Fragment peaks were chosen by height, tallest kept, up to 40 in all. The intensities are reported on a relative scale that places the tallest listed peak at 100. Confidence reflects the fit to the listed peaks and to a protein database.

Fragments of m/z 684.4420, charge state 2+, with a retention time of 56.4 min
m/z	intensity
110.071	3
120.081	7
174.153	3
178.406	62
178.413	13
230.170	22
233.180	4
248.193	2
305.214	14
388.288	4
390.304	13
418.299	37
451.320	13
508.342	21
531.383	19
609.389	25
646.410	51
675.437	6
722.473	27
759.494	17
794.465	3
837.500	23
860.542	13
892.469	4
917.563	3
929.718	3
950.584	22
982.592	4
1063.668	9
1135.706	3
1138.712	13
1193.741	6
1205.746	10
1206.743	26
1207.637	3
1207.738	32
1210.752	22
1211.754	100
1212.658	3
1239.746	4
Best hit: [TMTpro]-LLDLTGK[TMTpro]
Posterior probability: 55%
Not ruled out: [TMTpro]-LLLDTGK[TMTpro], 20%
Interpreted peaks (top candidate): intact tag (305.214); a1 (390.304); b1 (418.299); y1 (451.320); y2 (508.342); b2 (531.383); y3 (609.389); b3 (646.410); precursor-H2O++ (675.437); y4 (722.473); b4 (759.494); y5 (837.500); b5 (860.542); b6 (917.563); y6 (950.584)

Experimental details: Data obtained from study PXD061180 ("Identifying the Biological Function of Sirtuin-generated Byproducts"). Organism(s): Homo sapiens. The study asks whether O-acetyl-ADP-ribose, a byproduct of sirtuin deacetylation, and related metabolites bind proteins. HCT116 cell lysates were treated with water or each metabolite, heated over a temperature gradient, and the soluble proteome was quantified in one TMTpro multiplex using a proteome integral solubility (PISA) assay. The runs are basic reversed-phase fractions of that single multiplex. Enzyme: trypsin. Note that the data were acquired on Orbitrap Fusion Lumos with HCD fragmentation.